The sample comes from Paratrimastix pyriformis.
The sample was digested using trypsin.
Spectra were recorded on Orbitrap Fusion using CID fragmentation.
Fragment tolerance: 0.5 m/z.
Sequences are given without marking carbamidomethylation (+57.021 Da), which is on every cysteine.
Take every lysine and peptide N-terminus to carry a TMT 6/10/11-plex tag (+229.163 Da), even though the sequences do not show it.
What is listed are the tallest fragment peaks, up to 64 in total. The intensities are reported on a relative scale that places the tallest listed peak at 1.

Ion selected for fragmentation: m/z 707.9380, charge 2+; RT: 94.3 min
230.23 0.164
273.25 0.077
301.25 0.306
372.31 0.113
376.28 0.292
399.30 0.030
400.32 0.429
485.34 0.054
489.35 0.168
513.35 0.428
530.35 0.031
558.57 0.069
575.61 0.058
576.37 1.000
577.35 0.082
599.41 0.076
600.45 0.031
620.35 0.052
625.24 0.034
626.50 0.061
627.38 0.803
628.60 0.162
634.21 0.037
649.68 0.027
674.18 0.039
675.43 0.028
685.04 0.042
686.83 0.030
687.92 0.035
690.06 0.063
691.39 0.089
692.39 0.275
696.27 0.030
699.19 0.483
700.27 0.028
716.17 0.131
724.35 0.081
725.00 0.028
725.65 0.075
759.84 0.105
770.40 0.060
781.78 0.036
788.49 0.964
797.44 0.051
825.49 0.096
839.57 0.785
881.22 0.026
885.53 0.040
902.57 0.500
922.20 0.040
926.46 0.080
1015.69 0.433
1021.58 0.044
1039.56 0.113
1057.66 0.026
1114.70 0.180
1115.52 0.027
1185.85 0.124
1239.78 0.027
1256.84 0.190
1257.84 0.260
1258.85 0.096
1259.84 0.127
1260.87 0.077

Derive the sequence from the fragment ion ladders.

Neutral mass 1413.861 Da (precursor m/z 707.9380, 2+).

The y-ion series, read from the C-terminus, with a start of 19.018 (water plus a proton):
y1 376.28: +357.26 = K(+229.16)
y2 489.35: +113.07 = L/I
y3 576.37: +87.02 = S
y4 691.39: +115.02 = D
y5 788.49: +97.10 = P
y6 902.57: +114.08 = N
y7 1015.69: +113.12 = L/I
y8 1114.70: +99.01 = V
MH+ - last y ion: 300.17 = A with the terminal +229.16

b series, N-terminal end first, starting from the mass of a proton (1.007):
b1 301.25: +300.24 = A with the terminal +229.16
b2 400.32: +99.07 = V
b3 513.35: +113.03 = L/I
b4 627.38: +114.03 = N
b5 724.35: +96.97 = P
b6 839.57: +115.22 = D
b7 926.46: +86.89 = S
b8 1039.56: +113.10 = L/I
The gap from the last b ion to the whole peptide (MH+, less water) is 357.30, which corresponds to K(+229.16)

The matched peptide reads AVLNPDSLK and has a calculated mass of 1413.860 Da. The ladders do not distinguish L from I.

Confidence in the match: 99%
What each peak is: {"y1": 376.28, "y2": 489.35, "y3": 576.37, "y4": 691.39, "y5": 788.49, "y6": 902.57, "y7": 1015.69, "y8": 1114.70, "b1": 301.25, "b2": 400.32, "b3": 513.35, "b4": 627.38, "b5": 724.35, "b6": 839.57, "b7": 926.46, "b8": 1039.56, "y5-H2O": 770.40, "y6-NH3": 885.53, "b8-H2O": 1021.58, "a1": 273.25, "a2": 372.31, "a3": 485.34, "a4": 599.41, "p-H2O^2": 699.19, "y3 13C": 577.35, "y8 13C": 1115.52}